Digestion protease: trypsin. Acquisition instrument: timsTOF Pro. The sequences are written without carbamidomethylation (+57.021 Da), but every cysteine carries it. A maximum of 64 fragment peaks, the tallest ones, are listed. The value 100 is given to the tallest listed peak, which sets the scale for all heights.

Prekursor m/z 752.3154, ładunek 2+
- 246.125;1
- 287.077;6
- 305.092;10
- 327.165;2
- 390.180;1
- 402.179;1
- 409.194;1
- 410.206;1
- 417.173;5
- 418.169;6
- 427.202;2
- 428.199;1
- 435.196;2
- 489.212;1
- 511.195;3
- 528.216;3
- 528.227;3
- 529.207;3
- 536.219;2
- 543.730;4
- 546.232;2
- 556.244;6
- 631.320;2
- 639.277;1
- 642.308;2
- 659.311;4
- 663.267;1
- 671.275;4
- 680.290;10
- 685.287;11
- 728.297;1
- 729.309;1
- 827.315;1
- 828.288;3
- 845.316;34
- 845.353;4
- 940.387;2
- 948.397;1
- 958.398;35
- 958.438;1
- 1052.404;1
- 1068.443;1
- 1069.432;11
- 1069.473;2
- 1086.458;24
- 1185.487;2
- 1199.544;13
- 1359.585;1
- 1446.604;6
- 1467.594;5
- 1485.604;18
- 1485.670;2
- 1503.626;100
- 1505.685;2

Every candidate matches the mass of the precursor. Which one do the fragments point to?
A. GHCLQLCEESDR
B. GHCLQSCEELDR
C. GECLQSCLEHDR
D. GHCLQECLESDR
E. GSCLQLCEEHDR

E: GSCLQLCEEHDR. Totals of matched b and y ions: 2 for A, 1 for B, 4 for C, 1 for D and 15 for E.

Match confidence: very high
Labelled peaks: precursor (1503.63) | y7 (958.40) | y6 (845.32) | y8 (1086.46) | y9 (1199.54) | y8-NH3 (1069.43) | y5 (685.29) | y10^2 (680.29) | b3 (305.09) | b3-H2O (287.08) | y4 (556.24) | y11 (1446.60) | b4 (418.17) | b6 (659.31) | y8^2 (543.73) | y6-NH3 (828.29) | b5-NH3 (529.21) | b5-H2O (528.23) | b5 (546.23) | a6 (631.32) | y3 (427.20) | y7-H2O (940.39) | y8-H2O (1068.44) | y10 (1359.59) | y3-H2O (409.19) | SCLQ internal (489.21) | a4 (390.18) | CLQ internal (402.18) | y6-H2O (827.32)